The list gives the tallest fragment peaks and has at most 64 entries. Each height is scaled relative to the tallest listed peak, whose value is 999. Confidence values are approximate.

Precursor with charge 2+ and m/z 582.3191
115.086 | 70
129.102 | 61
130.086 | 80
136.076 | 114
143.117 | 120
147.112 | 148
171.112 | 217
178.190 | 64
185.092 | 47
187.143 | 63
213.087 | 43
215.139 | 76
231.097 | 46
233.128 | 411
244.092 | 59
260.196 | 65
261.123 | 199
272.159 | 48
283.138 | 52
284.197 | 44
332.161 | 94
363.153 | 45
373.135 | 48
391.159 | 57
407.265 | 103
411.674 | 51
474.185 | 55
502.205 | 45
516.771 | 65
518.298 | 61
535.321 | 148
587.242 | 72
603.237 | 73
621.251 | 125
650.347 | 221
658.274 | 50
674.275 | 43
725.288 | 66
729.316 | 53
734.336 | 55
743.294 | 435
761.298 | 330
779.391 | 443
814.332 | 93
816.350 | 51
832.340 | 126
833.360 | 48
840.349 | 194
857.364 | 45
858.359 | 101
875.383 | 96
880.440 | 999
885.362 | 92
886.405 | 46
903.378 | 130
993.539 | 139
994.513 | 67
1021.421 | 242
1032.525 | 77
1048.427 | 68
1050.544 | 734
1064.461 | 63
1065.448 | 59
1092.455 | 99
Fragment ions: {"y1-H2O+": 129.102, "y1-NH3+": 130.086, "a2+": 143.117, "y1+": 147.112, "b2+": 171.112, "int. LT-CO": 187.143, "int. TE-H2O": 213.087, "int. LT": 215.139, "int. TE": 231.097, "int. DQ": 244.092, "y2+": 260.196, "int. GLT": 272.159, "b3+": 284.197, "int. EDQ": 373.135, "int. DQF": 391.159, "y3+": 407.265, "int. TEDQ": 474.185, "y9-H2O++": 516.771, "y4-NH3+": 518.298, "y4+": 535.321, "y5+": 650.347, "y6+": 779.391, "y7+": 880.440, "y9-H2O+": 1032.525, "y9+": 1050.544}
Proposed peptide: LGLTEDQFIK (99%)
Modifications: none
Molecular formula: C53H86N12O17
Calculated monoisotopic mass: 1162.6234 Da
Precursor mass error: +0.2 ppm
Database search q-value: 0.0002
Neutral mass: 1162.624 Da
Stretches of unproven order: none

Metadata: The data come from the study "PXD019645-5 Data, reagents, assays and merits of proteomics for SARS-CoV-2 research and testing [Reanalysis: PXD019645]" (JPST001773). Protein digestion was performed with trypsin. Instrument | Orbitrap Fusion Lumos.